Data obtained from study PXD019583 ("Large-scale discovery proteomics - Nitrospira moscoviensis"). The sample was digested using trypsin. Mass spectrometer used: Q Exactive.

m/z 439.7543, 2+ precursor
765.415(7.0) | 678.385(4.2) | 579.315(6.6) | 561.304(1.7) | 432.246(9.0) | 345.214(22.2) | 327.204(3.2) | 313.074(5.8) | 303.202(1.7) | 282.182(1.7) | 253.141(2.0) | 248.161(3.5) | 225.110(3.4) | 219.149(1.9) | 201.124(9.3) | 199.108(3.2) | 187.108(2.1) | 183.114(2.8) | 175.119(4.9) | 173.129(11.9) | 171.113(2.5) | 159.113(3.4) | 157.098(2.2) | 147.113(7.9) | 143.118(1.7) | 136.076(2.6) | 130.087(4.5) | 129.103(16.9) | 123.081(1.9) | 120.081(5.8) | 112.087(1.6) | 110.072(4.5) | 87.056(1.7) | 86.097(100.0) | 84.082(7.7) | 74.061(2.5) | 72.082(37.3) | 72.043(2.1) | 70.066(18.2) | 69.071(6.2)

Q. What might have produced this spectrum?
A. ISVFSPTK, probability 99%

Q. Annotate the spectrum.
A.
  86.097 Imm-L/I
  72.082 Imm-V
  345.214 y(3)
  70.066 Imm-P
  129.103 y(1)-H2O
  173.129 a(2)
  201.124 b(2)
  432.246 y(4)
  147.113 y(1)
  84.082 Imm-K-NH3
  765.415 y(7)
  579.315 y(5)
  120.081 Imm-F
  130.087 y(1)-NH3
  678.385 y(6)
  248.161 y(2)
  159.113 internal SV-CO
  327.204 y(3)-H2O
  199.108 internal PT
  183.114 b(2)-H2O
  74.061 Imm-T
  171.113 internal PT-CO
  187.108 internal SV
  282.182 b(3)-H2O
  561.304 y(5)-H2O

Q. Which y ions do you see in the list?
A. y1, y2, y3, y4, y5, y6 and y7.

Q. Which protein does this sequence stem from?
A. Putative general secretion pathway protein D (NITMOv2_4575, A0A0K2GJ26), residues 125 to 132.

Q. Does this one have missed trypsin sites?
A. No missed cleavages.

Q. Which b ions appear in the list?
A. b2.